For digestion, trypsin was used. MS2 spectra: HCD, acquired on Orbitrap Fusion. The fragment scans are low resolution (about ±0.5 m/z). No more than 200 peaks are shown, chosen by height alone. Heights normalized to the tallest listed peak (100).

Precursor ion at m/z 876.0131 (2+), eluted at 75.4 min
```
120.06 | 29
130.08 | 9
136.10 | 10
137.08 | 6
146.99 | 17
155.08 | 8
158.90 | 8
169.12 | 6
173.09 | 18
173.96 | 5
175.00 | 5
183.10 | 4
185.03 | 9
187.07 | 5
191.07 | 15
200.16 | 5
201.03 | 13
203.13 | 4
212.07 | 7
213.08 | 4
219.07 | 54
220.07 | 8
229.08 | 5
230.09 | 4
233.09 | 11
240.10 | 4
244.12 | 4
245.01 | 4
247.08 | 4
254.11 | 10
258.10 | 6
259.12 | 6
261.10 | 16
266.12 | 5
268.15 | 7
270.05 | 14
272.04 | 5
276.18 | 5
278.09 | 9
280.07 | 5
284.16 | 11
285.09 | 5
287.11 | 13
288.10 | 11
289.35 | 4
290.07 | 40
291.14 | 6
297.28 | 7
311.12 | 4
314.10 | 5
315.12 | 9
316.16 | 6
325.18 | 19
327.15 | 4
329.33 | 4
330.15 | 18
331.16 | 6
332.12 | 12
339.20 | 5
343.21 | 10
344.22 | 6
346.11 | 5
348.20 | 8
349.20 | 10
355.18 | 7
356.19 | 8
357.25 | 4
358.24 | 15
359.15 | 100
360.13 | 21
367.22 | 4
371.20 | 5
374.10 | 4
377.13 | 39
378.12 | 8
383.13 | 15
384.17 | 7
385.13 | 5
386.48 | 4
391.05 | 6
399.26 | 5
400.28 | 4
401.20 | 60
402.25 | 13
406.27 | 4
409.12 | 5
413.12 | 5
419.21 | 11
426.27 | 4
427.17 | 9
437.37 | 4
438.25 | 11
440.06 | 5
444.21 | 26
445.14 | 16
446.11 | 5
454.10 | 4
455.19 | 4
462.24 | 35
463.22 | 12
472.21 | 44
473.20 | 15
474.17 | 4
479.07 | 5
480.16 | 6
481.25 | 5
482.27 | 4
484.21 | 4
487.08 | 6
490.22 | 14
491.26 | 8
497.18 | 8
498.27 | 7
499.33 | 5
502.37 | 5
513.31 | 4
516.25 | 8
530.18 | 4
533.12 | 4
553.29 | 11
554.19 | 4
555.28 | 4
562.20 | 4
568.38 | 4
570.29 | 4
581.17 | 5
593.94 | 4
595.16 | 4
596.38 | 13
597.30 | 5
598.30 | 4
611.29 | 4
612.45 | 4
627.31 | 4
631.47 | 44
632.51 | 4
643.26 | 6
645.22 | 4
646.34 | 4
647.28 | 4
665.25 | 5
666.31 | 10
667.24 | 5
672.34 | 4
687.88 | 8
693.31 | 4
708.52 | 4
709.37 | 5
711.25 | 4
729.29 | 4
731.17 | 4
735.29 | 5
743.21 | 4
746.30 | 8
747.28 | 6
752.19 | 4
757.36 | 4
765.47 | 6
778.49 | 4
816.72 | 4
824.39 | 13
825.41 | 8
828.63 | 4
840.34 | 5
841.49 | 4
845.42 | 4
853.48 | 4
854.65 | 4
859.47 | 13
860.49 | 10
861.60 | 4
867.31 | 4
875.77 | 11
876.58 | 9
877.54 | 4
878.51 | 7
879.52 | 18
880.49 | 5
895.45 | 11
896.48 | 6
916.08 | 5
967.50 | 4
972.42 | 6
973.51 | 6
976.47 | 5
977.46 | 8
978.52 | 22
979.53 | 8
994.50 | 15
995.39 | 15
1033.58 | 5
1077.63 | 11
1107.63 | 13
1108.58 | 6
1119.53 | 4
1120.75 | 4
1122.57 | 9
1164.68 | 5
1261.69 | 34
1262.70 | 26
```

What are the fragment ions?
y1 +K[Label:13C(6)15N(2)] 155.08, y2 +I 268.15, y3 +V 367.22, y4 +A 438.25, y5 +D 553.29, y6 +L 666.31, y7 +V 765.47, y8 +N 879.52, y9 +V 978.52, y10 +V 1077.63, y11 +S 1164.68, y12 +P 1261.69, y12 2+ 631.47, y13 2+ +I 687.88, b2 +FA 219.07, b3 +A 290.07, b4 +S 377.13, b5 +I 490.22, b2-H2O 201.03, b3-H2O 272.04, b4-H2O 359.15, b5-H2O 472.21, a2 191.07, a5 462.24, y3-H2O or a4 349.20, b4-H2O isotope 360.13, b4 isotope 378.12, b5-H2O isotope 473.20, y5 isotope 554.19, y6 isotope 667.24, y8 isotope 880.49, y9 isotope 979.53, y12 isotope 1262.70

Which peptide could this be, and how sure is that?
FAASIPSVVNVLDAVIK[Label:13C(6)15N(2)] (very strong)

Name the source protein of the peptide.
Importin subunit beta-4 (KAP123, P40069), residues 208 to 224.

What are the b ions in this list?
b2, b3, b4 and b5.